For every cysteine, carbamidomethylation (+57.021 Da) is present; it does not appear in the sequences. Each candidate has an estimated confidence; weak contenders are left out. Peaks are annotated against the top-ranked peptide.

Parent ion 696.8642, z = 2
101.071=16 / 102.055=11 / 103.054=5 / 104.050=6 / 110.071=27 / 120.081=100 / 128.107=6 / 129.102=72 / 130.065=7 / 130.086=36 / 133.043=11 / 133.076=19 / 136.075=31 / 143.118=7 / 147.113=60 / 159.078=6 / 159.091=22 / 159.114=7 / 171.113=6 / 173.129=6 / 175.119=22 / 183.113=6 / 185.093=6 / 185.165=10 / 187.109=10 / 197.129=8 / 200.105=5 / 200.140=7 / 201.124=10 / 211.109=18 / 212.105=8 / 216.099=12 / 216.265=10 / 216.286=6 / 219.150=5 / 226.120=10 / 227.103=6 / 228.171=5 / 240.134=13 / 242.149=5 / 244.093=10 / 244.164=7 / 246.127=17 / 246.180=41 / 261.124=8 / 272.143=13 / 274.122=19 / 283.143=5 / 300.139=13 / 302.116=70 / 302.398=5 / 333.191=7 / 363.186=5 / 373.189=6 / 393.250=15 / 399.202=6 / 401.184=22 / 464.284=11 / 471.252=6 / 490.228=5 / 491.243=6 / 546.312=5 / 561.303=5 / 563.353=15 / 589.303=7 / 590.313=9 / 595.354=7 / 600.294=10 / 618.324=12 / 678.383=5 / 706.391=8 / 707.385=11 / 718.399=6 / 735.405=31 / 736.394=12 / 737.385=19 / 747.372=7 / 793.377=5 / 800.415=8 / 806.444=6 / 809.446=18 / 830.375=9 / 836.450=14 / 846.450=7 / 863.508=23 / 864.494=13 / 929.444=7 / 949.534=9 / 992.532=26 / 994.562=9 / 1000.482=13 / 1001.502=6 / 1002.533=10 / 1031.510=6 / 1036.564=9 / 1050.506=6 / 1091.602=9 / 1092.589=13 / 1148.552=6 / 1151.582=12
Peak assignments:
y1 147.113
y2 246.180
y3 393.250
y4 464.284
y5 563.353
y6 678.383
y7 735.405
y8 863.508
y9 992.532
y10 1091.602
y10^2+ 546.312
b2 302.116
b3 401.184
b7 830.375
b8 929.444
b9 1000.482
y1-H2O 129.102
y1-NH3 130.086
y2-H2O 228.171
a2 274.122
a3 373.189
imm E 102.055
imm F 120.081
imm C(cam) 133.043
Rank 1: [Formyl]-CLVEKGDVAFVK
ID confidence: fairly confident
Runners-up: none close
Formula: C62H101N15O19S
Monoisotopic mass: 1391.7119 Da
Error: +1.4 ppm
Share of listed intensity explained: 46%
Bonds covered: 10 of 11
Measured neutral mass: 1391.714 Da
Residues whose order the peaks leave open: C1-L2

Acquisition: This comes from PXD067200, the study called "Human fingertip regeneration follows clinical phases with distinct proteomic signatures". The origin of the sample is Homo sapiens. The sample: material: wound fluid; clinical group: fingertip amputation wound; treatment: silicone finger cap. Enzyme: trypsin. Instrument of acquisition: Q Exactive HF.